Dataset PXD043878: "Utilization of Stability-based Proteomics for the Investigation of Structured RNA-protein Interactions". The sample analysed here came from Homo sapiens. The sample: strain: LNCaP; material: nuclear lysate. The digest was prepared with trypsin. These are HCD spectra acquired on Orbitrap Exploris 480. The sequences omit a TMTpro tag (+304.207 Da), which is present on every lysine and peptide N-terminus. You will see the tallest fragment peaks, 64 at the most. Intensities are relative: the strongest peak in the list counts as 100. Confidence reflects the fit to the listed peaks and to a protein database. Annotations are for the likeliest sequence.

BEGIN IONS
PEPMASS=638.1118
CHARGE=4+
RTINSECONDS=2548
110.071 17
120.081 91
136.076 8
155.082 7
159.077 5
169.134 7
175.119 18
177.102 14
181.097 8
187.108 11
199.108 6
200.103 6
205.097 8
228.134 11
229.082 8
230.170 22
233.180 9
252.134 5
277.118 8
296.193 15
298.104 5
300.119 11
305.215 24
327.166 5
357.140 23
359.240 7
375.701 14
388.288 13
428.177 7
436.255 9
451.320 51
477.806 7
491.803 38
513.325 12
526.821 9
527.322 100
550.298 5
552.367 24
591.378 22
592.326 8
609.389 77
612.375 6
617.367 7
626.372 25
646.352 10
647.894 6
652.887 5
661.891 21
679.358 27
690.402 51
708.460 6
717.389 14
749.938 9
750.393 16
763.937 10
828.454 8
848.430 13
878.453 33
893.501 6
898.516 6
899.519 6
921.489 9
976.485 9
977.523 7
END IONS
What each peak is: 451.320 is y1, 552.367 is y2, 609.389 is y3, 708.460 is y4, 436.255 is b1, 550.298 is b2, 491.803 is b3^2+, 527.322 is b4^2+, 626.372 is b6^2+, 661.891 is b7^2+, 690.402 is b8^2+, 763.937 is b9^2+, 828.454 is b10^2+, 921.489 is b12^2+, 591.378 is y3-18, 296.193 is y3-18^2+, 617.367 is b6-18^2+, 652.887 is b7-18^2+, 159.077 is internal GT, 177.102 is internal GF-28, 181.097 is internal PT-18, 199.108 is internal PT, 205.097 is internal GF, 277.118 is internal FE, 327.166 is internal PTAG, 120.081 is immonium F, 305.215 is cleaved tag
Leading candidate: MNKAPTAGFEADVGTK [99%]
Modifications: only the fixed ones | Molecular formula: C94[13C]21H188N22[15N]6O33S | Calculated monoisotopic mass: 2548.4141 Da | Error: +1.6 ppm | Backbone bonds with an ion: 13 of 15 | Protein: CMP-N-acetylneuraminate-beta-galactosamide-alpha-2,3-sialyltransferase 1 (ST3GAL1, Q11201) | Taxon: Homo sapiens